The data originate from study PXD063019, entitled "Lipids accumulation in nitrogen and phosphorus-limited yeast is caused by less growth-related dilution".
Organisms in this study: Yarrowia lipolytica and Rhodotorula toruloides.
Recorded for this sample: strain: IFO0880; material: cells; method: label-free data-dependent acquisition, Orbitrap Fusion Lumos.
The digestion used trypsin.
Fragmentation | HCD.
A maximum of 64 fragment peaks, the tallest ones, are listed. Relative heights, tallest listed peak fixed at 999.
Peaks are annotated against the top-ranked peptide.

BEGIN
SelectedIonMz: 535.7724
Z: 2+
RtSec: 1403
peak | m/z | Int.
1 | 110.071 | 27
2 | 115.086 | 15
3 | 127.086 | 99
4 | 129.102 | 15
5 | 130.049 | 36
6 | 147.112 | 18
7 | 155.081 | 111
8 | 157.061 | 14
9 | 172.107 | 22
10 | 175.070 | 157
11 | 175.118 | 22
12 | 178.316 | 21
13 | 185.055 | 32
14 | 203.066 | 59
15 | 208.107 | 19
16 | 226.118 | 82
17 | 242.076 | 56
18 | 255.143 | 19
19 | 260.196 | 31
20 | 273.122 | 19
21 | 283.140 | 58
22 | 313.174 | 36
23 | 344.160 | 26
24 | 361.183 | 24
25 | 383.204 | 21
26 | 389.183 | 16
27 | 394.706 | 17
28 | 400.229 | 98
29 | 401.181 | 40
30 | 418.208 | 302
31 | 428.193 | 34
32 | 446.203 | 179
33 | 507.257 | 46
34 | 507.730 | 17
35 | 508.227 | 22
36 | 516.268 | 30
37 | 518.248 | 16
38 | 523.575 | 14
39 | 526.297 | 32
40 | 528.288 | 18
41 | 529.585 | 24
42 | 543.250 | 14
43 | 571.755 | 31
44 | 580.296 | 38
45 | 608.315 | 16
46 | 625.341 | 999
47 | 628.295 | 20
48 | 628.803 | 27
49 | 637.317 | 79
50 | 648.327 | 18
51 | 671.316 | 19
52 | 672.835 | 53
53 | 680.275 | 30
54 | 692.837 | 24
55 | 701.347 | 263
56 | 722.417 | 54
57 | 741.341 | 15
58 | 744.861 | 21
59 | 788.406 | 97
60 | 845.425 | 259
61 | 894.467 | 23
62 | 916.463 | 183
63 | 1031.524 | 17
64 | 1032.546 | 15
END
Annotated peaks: 127.09 a(2), 155.08 b(2), 175.12 y(1), 208.11 b(3)-H2O, 226.12 b(3), 255.14 a(4), 283.14 b(4), 313.17 y(6)++, 383.20 y(4)-NH3, 389.18 int YPQ, 394.71 y(7)++, 400.23 y(4), 418.21 a(5), 428.19 b(5)-H2O, 446.20 b(5), 507.26 y(10)++, 528.29 y(5), 543.25 b(6), 608.32 y(6)-NH3, 625.34 y(6), 671.32 b(7), 788.41 y(7), 845.43 y(8), 916.46 y(9)
Proposed peptides: {"GPAGYPQPGAR": 0.99}
Chemical formula: C47H71N15O14 | Precursor mass error: -0.2 ppm | Explained intensity: 65% | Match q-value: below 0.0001 | Peptide ends: one end was not made by the enzyme | Residues the ladder does not order: P8-A10